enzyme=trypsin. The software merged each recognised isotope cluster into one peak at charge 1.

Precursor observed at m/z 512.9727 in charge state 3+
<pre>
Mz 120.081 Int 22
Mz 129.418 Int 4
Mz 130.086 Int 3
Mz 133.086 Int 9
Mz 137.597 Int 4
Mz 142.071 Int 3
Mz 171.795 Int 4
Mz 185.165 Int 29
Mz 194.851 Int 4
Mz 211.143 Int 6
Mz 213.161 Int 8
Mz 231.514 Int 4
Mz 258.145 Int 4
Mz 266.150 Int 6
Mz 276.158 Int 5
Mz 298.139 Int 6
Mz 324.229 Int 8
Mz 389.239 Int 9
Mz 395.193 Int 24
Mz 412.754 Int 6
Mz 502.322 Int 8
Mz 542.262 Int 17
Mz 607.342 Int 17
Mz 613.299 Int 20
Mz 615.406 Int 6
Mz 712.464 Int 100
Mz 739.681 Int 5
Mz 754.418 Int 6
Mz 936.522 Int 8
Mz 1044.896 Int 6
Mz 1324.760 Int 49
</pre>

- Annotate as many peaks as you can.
  276.16 -> y2 | 389.24 -> y3 | 502.32 -> y4 | 615.41 -> y5 | 712.46 -> y6 | 1324.76 -> y12 | 213.16 -> b2 | 607.34 -> b6 | 754.42 -> b7 | 130.09 -> y1-NH3 | 258.15 -> y2-H2O | 185.17 -> a2 | 211.14 -> internal LP | 266.15 -> internal PPA | 298.14 -> internal PAE | 324.23 -> internal PLL | 395.19 -> internal PPAE | 542.26 -> internal PPAEF | 613.30 -> internal PPAEFA | 120.08 -> imm. F

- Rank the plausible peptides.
  1. VLPPAEFAPLLIEK [99%]